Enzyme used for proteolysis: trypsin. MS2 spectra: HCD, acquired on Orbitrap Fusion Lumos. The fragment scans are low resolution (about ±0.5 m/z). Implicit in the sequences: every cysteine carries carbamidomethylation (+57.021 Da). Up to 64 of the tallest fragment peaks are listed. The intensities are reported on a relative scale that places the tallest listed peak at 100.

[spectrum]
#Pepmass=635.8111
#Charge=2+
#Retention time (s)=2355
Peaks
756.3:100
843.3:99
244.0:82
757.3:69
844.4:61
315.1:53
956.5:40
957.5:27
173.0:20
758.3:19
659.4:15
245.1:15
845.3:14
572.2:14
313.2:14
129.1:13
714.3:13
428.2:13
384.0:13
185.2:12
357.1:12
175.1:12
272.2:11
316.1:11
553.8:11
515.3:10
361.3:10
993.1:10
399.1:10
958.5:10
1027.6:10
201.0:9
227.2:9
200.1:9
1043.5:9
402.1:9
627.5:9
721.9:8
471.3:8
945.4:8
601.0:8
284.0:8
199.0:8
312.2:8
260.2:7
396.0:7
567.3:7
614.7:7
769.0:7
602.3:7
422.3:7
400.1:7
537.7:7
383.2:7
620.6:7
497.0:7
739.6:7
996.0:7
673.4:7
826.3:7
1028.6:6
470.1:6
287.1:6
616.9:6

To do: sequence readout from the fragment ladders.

The precursor, m/z 635.8111 with charge state 2+, has neutral mass 1269.608 Da.

y ions in order from the C-terminus, measured from water plus a proton (19.018):
y1 175.1: +156.1 = R
y2 361.3: +186.2 = W
y4 572.2: +210.9 = a gap that fits N + P (order open)
y5 659.4: +87.2 = S
y6 756.3: +96.9 = P
y7 843.3: +87.0 = S
y8 956.5: +113.2 = L/I
y9 1027.6: +71.1 = A
Subtracting the last y ion from MH+: 243.0 = a gap that fits D + K/Q, or E + N, or G + W, or R + S (order open)

b ions, from the N-terminus, starting at a proton (1.007):
b2 173.0: +172.0 = a gap that fits A + T, or D + G (order open)
b3 244.0: +71.0 = A
b4 315.1: +71.1 = A
b5 428.2: +113.1 = L/I
b6 515.3: +87.1 = S

From these steps alone: <172.0>AALSPS<210.9>WR. Mass does not tell L from I, so L stands for either.

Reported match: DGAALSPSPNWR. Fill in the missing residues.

172.0 Da is DG, whose residues add up to 172.048.
210.9 Da is PN, whose residues add up to 211.096.
The peptide's calculated mass is 1269.610 Da.

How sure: 99%
Fragment matches:
  175.1 y1
  361.3 y2
  572.2 y4
  659.4 y5
  756.3 y6
  843.3 y7
  422.3 y7²⁺
  956.5 y8
  1027.6 y9
  173.0 b2
  244.0 b3
  315.1 b4
  428.2 b5
  515.3 b6
  826.3 y7-NH3
  287.1 a4
  844.4 y7 isotope
  957.5 y8 isotope
  1028.6 y9 isotope